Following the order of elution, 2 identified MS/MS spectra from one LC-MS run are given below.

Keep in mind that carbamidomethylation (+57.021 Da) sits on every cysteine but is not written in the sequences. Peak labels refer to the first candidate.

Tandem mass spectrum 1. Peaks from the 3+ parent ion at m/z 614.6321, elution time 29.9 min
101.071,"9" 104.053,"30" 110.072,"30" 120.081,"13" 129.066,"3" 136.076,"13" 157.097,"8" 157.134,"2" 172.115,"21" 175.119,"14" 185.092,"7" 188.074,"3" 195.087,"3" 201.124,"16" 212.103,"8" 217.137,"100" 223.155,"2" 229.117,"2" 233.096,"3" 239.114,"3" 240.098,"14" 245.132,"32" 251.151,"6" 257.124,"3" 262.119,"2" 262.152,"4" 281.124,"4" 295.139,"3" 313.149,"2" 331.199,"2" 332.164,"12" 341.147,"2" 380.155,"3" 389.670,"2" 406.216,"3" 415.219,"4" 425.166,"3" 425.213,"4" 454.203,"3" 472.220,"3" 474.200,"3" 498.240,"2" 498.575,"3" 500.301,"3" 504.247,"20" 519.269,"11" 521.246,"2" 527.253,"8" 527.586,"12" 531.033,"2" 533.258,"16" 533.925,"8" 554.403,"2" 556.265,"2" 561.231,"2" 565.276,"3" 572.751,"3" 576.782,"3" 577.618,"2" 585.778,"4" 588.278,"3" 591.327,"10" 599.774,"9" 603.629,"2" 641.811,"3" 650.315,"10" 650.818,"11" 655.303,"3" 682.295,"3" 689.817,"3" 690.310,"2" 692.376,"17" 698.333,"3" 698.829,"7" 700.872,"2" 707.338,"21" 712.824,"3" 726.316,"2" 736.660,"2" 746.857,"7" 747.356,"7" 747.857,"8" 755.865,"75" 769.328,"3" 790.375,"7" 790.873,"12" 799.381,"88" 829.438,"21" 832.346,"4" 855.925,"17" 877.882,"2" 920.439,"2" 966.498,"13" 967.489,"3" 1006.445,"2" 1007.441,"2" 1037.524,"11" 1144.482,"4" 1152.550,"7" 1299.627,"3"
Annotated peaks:
mz,ion
175.119,y1+ +R
591.327,y5+
692.376,y6+ +T
829.438,y7+ +H
415.219,y7++
966.498,y8+ +H
1037.524,y9+ +A
519.269,y9++
1152.550,y10+ +D
576.782,y10++
1299.627,y11+ +F
650.315,y11++
707.338,y12++ +N
755.865,y13++ +P
504.247,y13+++
799.381,y14++ +S
533.258,y14+++
855.925,y15++ +L
245.132,b2+ +ML
332.164,b3+ +S
406.216,y7-H2O++
641.811,y11-NH3++
698.333,y12-H2O++
698.829,y12-NH3++
746.857,y13-H2O++
747.356,y13-NH3++
790.375,y14-H2O++
790.873,y14-NH3++
217.137,a2+
157.097,int(SP-CO)
185.092,int(SP)
201.124,int(LS)
212.103,int(PN)
239.114,int(HT)
262.119,int(NF)
474.200,int(PNFD)
682.295,int(PNFDAH)
104.053,Imm-M
110.072,Imm-H
120.081,Imm-F
650.818,y11++ iso1
747.857,y13-NH3++ iso1
Possible identities: {"MLSPNFDAHHTAMLTR": "99%"}

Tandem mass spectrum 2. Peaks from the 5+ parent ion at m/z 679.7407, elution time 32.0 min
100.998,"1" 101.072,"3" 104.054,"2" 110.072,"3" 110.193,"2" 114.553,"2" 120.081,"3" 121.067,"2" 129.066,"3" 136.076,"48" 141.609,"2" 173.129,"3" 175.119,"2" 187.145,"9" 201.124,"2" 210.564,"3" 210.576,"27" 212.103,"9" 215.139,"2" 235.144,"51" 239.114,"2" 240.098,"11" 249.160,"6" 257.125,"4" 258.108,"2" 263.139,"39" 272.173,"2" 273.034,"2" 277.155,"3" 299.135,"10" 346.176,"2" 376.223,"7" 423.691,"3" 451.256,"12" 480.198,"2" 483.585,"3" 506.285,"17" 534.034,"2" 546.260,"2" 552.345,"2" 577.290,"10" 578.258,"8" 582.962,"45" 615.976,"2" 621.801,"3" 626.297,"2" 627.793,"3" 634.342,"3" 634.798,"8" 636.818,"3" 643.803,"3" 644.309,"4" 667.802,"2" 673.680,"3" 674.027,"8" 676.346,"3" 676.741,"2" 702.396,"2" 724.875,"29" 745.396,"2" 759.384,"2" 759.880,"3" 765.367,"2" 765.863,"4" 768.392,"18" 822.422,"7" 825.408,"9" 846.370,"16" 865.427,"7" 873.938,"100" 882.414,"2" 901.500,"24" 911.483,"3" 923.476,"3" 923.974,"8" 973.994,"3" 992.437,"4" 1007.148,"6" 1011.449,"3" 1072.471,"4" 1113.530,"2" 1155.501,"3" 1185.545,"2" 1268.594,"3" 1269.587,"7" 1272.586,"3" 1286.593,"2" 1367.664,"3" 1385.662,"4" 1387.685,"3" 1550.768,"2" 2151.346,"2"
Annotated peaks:
mz,ion
175.119,y1+ +R
272.173,y2+ +P
506.285,y4+ +PH
634.342,y5+ +Q
901.500,y8+ +PGL
451.256,y8++
577.290,y10++ +HD
676.346,y12++ +PT
724.875,y13++ +P
483.585,y13+++
768.392,y14++ +S
825.408,y15++ +N
873.938,y16++ +P
582.962,y16+++
923.476,y17++ +V
615.976,y17+++
973.994,y18++ +T
263.139,b2+ +VY
376.223,b3+ +L
667.802,b12++
759.384,y14-H2O++
759.880,y14-NH3++
865.427,y16-NH3++
765.863,b14-H2O++
235.144,a2+
173.129,int(TV-CO)
187.145,int(LT-CO)
201.124,int(TV)
212.103,int(PN)
215.139,int(LT)
239.114,int(TH)
249.160,int(YL-CO)
277.155,int(YL)
299.135,int(PNS)
101.072,Imm-Q
110.072,Imm-H
136.076,Imm-Y
923.974,y17++ iso1
Possible identities: {"VYLYSSHPGQSDLTVPNSPPTHDPGLQPHPR picked at isotope +1": "90%"}

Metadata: Sample source (organism): Homo sapiens. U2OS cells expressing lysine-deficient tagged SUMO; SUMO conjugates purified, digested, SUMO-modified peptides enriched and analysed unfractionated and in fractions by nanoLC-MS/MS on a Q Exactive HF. Recorded for this sample: strain: U2OS; material: cells; method: Q Exactive HF; fraction: F5. The protein sample was treated with trypsin for digestion. The fragments were produced by HCD.